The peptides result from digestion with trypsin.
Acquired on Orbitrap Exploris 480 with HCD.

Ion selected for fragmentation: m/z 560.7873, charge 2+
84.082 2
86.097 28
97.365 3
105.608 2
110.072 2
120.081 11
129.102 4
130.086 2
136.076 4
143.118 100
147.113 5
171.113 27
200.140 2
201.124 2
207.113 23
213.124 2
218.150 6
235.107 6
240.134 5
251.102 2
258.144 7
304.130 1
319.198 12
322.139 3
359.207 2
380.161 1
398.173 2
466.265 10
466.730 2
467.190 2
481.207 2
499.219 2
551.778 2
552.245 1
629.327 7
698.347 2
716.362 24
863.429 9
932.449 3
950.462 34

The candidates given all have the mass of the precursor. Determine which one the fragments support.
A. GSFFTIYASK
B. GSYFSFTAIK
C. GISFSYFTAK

Option C, GISFSYFTAK.

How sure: high
Fragment annotation: [(147.113, "y(1)"), (218.150, "y(2)"), (319.198, "y(3)"), (466.265, "y(4)"), (629.327, "y(5)"), (716.362, "y(6)"), (863.429, "y(7)"), (950.462, "y(8)"), (171.113, "b(2)"), (258.144, "b(3)"), (129.102, "y(1)-H2O"), (130.086, "y(1)-NH3"), (200.140, "y(2)-H2O"), (201.124, "y(2)-NH3"), (698.347, "y(6)-H2O"), (932.449, "y(8)-H2O"), (466.730, "y(8)-H2O²⁺"), (240.134, "b(3)-H2O"), (143.118, "a(2)"), (551.778, "precursor-H2O²⁺"), (207.113, "int(SF-CO)"), (235.107, "int(SF)"), (251.102, "int(SY)"), (304.130, "int(SFS-H2O)"), (322.139, "int(SFS)"), (380.161, "int(FSY-H2O)"), (398.173, "int(FSY)"), (499.219, "int(SYFT)"), (84.082, "immonium K-NH3"), (86.097, "immonium L/I"), (120.081, "immonium F"), (136.076, "immonium Y")]